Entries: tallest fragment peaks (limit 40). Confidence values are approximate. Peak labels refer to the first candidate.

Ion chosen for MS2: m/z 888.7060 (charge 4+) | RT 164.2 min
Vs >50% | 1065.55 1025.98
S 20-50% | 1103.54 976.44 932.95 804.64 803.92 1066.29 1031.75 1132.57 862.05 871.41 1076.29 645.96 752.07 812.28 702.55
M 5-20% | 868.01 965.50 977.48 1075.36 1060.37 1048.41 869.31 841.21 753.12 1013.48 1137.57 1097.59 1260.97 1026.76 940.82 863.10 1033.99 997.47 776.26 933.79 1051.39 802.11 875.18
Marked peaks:
y17++	932.95
y18++	976.44
y19++	1025.98
y30+++ or b30+++	1031.75
y31+++	1065.55
y20++	1075.36
Rank 1: NMITGAAQM[Oxidation]DGAILVVSAADGPMPQTREHILLSK - 0.30; alternatively NM[Oxidation]ITGAAQMDGAILVVSAADGPMPQTREHILLSK - 0.25
Localization is not certain.

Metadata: The origin of the sample is Bacillus subtilis subsp. subtilis str. 168. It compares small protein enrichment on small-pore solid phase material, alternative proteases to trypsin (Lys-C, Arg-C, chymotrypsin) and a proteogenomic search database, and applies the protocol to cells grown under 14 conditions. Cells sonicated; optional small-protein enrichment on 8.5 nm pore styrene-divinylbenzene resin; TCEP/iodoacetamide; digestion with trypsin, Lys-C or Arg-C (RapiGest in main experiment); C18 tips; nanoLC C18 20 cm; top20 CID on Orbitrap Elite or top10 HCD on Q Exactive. Sample conditions: strain: 168 trp+; material: cells; extract: Lys-C digest; method: LTQ Orbitrap Elite, CID. Peptides were generated by digestion with trypsin. Fragmented by CID. Low-resolution MS/MS; allow 0.5 m/z on fragment masses.